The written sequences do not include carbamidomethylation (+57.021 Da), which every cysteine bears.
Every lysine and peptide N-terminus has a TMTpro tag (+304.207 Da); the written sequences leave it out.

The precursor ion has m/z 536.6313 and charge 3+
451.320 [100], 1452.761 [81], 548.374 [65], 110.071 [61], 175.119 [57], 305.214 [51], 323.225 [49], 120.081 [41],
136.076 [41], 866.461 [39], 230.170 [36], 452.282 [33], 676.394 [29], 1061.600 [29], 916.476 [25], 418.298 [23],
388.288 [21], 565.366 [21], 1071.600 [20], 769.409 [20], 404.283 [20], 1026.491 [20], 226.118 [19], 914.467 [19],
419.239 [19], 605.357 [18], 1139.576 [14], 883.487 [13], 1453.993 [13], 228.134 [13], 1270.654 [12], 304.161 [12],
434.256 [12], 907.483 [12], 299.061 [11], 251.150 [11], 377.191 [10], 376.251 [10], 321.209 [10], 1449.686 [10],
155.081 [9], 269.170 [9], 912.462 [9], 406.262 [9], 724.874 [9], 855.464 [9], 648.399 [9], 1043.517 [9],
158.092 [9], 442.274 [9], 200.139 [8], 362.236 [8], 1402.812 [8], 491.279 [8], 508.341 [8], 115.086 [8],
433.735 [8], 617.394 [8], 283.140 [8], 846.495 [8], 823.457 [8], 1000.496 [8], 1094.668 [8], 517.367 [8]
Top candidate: FICPPNRPFR (secure)
Mods: only the fixed ones
Calculated mass: 1606.8727 Da
Bond coverage: 5 of 9
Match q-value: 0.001
Annotated peaks:
- y1, 175.119
- y3, 419.239
- y7, 883.487
- y8, 1043.517
- b1, 452.282
- b2, 565.366
- y1-NH3, 158.092
- y6-NH3, 769.409
- y7-NH3, 866.461
- y7-NH3^2, 433.735
- y8-NH3, 1026.491
- y9-NH3, 1139.576
- imm. F, 120.081
- tag ion, 305.214

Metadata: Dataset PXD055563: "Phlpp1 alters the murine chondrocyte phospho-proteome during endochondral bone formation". Species of origin: Mus musculus. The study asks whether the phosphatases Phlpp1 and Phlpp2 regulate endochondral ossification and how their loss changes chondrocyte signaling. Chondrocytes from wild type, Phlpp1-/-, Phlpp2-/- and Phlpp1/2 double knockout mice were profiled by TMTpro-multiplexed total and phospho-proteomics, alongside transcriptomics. The sample: material: chondrocytes; extract: total protein (unenriched); fraction: 05. Protease used: trypsin. The experiment used Orbitrap Fusion Lumos as its mass spectrometer.